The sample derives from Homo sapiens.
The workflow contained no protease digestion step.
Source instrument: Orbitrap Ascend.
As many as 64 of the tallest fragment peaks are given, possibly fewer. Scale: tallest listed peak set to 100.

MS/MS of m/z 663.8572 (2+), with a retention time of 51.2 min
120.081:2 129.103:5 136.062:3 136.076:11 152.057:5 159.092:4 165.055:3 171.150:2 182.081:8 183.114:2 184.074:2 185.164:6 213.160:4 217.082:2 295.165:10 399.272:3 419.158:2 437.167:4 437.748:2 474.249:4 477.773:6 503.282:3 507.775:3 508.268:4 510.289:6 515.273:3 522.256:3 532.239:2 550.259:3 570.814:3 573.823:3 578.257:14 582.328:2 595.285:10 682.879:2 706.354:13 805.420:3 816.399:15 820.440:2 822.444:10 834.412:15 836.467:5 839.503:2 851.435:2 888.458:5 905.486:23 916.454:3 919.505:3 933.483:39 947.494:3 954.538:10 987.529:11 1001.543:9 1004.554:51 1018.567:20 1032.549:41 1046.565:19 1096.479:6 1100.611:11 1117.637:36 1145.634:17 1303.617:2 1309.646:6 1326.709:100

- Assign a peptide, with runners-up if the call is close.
  REYEKQVVLY (99%)

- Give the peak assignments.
  Imm-Y	136.076
y_1	182.081
y_2	295.165
b_8-H2O 2+	507.775
b_8-NH3 2+	508.268
a_4	550.259
b_4	578.257
b_5	706.354
b_6-H2O	816.399
b_6	834.412
a_7	905.486
b_7-NH3	916.454
b_7	933.483
a_8	1004.554
b_8	1032.549
a_9	1117.637
b_9	1145.634
prec	1326.709

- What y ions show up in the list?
  y1 and y2.

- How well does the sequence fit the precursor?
  We calculate m/z 663.8563, so the error is +1.4 ppm.